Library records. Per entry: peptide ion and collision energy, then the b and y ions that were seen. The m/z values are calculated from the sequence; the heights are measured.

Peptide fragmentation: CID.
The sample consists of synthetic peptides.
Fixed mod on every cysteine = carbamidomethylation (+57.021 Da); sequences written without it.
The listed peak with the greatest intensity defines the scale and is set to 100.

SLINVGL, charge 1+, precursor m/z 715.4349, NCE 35
314.207:2.0 b3+
402.235:8.0 y4+
428.250:12.0 b4+
515.319:8.0 y5+
527.319:100.0 b5+
584.340:17.0 b6+

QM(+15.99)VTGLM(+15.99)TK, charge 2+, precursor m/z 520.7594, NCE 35
248.160:6.7 y2+
395.196:46.7 y3+
508.280:13.3 y4+
565.301:100.0 y5+
666.349:86.7 y6+
765.417:40.0 y7+

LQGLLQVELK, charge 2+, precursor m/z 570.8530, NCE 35
242.150:22.0 b2+
260.197:4.0 y2+
299.171:7.0 b3+
389.239:5.0 y3+
412.255:9.0 b4+
488.308:8.0 y4+
514.311:8.0 y9++
525.340:5.0 b5+
616.366:12.0 y5+
653.398:3.0 b6+
729.451:29.0 y6+
752.466:4.0 b7+
842.535:5.0 y7+
881.509:6.0 b8+
899.556:100.0 y8+
994.593:4.0 b9+

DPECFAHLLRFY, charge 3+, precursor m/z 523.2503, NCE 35
182.081:1.0 y1+
213.087:6.0 b2+
329.150:2.0 y2+
342.130:6.0 b3+
356.213:2.0 y5++
424.742:16.0 y6++
429.166:11.0 b7++
460.261:26.0 y7++
485.251:100.0 y3+
502.160:4.0 b4+
533.795:13.0 y8++
598.335:15.0 y4+
613.811:37.0 y9++
620.301:1.0 b10++
649.229:2.0 b5+
678.332:44.0 y10++
693.835:3.0 b11++
711.419:12.0 y5+
720.266:3.0 b6+
726.858:6.0 y11++
848.478:2.0 y6+
857.325:2.0 b7+

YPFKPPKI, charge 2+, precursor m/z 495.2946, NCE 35
260.197:1.0 y2+
261.123:10.0 b2+
357.250:2.0 y3+
365.700:7.0 b6++
408.192:5.0 b3+
413.763:100.0 y7++
429.747:61.0 b7++
454.302:21.0 y4+
536.287:6.0 b4+
582.397:9.0 y5+
729.466:31.0 y6+
730.392:13.0 b6+
826.519:7.0 y7+
858.487:4.0 b7+

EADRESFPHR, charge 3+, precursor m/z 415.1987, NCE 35
175.119:1.0 y1+
205.119:10.0 y3++
278.653:2.0 y4++
312.178:2.0 y2+
322.169:4.0 y5++
409.231:100.0 y3+
522.255:2.0 y8++

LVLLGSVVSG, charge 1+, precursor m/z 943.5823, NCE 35
439.328:9.2 b4+
448.240:3.4 y5+
496.349:9.2 b5+
505.262:5.7 y6+
583.381:14.9 b6+
618.346:20.7 y7+
682.450:70.1 b7+
731.430:18.4 y8+
781.518:100.0 b8+
830.498:9.2 y9+
868.550:78.2 b9+

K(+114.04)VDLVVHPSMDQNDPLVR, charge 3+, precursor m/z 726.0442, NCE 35
274.187:1.0 y2+
285.666:2.0 b4++
342.214:12.0 b2+
357.201:2.0 y6++
384.734:2.0 b6++
387.271:1.0 y3+
421.230:2.0 y7++
453.264:11.0 b7++
457.241:7.0 b3+
478.743:2.0 y8++
484.324:100.0 y4+
501.790:1.0 b8++
544.264:1.0 y9++
545.306:7.0 b9++
570.325:7.0 b4+
587.780:2.0 y10++
599.351:3.0 y5+
636.306:75.0 y11++
668.340:13.0 b11++
669.393:21.0 b5+
704.836:18.0 y12++
713.394:10.0 y6+
732.369:3.0 b12++
754.370:16.0 y13++
768.461:17.0 b6+
789.391:6.0 b13++
803.904:19.0 y14++
841.453:16.0 y7+
846.904:47.0 b14++
860.446:26.0 y15++
895.431:2.0 b15++
905.520:36.0 b7+
917.959:70.0 y16++
951.973:3.0 b16++
956.480:7.0 y8+
967.494:9.0 y17++
1001.507:6.0 b17++
1002.573:2.0 b8+
1087.520:6.0 y9+
1089.605:2.0 b9+
1174.552:5.0 y10+
1220.646:1.0 b10+
1271.605:22.0 y11+
1408.664:1.0 y12+

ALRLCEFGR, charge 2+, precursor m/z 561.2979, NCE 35
175.119:9.0 y1+
185.128:5.0 b2+
232.140:4.0 y2+
307.676:1.0 b5++
341.230:16.0 b3+
379.209:93.0 y3+
391.187:1.0 y6++
454.314:7.0 b4+
469.237:15.0 y7++
474.242:4.0 b8++
508.251:14.0 y4+
525.779:4.0 y8++
614.344:9.0 b5+
668.282:35.0 y5+
743.387:100.0 b6+
781.366:58.0 y6+
890.455:24.0 b7+
947.477:26.0 b8+

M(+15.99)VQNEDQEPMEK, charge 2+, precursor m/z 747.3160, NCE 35
247.111:4.0 b2+
276.155:3.0 y2+
375.170:12.0 b3+
407.196:2.0 y3+
489.213:6.0 b4+
504.249:100.0 y4+
560.235:3.0 y9++
618.255:19.0 b5+
624.264:13.0 y10++
633.291:19.0 y5+
733.282:11.0 b6+
761.350:11.0 y6+
861.341:10.0 b7+
876.377:30.0 y7+
990.383:53.0 b8+
1005.419:15.0 y8+
1087.436:1.0 b9+
1119.462:32.0 y9+
1218.477:4.0 b10+
1247.521:23.0 y10+
1346.589:1.0 y11+
1347.519:10.0 b11+

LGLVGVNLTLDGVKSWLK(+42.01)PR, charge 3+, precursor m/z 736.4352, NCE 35
284.197:5.0 b3+
383.265:4.0 b4+
440.287:2.0 b5+
442.277:2.0 y3+
478.787:2.0 y7++
539.355:4.0 b6+
555.361:3.0 y4+
556.832:3.0 y9++
614.346:7.0 y10++
653.398:1.0 b7+
670.888:3.0 y11++
721.412:16.0 y12++
766.482:1.0 b8+
777.954:9.0 y13++
826.972:1.0 b16++
828.473:2.0 y6+
834.975:31.0 y14++
867.530:1.0 b9+
883.514:1.0 b17++
884.509:16.0 y15++
913.020:100.0 y16++
962.554:32.0 y17++
968.567:1.0 b18++
980.614:1.0 b10+
1019.096:3.0 y18++
1047.607:5.0 y19++
1095.641:1.0 b11+
1112.657:2.0 y9+